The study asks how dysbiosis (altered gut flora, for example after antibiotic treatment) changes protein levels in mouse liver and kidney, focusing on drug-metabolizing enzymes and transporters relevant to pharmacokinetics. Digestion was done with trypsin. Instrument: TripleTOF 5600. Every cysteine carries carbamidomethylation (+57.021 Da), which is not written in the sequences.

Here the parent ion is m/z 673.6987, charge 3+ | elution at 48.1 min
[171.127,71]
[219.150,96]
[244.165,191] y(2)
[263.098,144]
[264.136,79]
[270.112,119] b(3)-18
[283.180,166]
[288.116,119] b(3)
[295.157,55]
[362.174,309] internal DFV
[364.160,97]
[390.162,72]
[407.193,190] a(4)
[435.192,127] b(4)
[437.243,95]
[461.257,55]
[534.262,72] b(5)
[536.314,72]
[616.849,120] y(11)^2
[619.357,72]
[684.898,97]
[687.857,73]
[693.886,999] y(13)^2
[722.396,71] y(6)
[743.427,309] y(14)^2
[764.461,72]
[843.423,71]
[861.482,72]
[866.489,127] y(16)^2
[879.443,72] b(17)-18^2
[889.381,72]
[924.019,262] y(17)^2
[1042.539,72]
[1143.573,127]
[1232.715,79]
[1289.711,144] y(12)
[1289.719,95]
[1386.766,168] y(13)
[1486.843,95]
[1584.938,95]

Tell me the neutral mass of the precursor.
Result 2018.074 Da; calc: (m/z − 1.00728) × 3.

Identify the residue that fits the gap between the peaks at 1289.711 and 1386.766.
The two peaks differ by 97.055; this matches proline (P), residue mass 97.053.

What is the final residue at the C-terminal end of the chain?
K (lysine).

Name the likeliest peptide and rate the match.
* ATDFVVPGPGKVEITYTPK	confident, 99%

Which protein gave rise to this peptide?
Isocitrate dehydrogenase [NADP] cytoplasmic (Idh1, O88844), residues 141 to 159.

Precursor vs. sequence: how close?
The theoretical m/z is 673.6981, which gives an error of +0.9 ppm.

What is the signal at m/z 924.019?
m/z 924.019 is due to y(17)^2, that is, the last 17 residues (DFVVPGPGKVEITYTPK), charge 2+.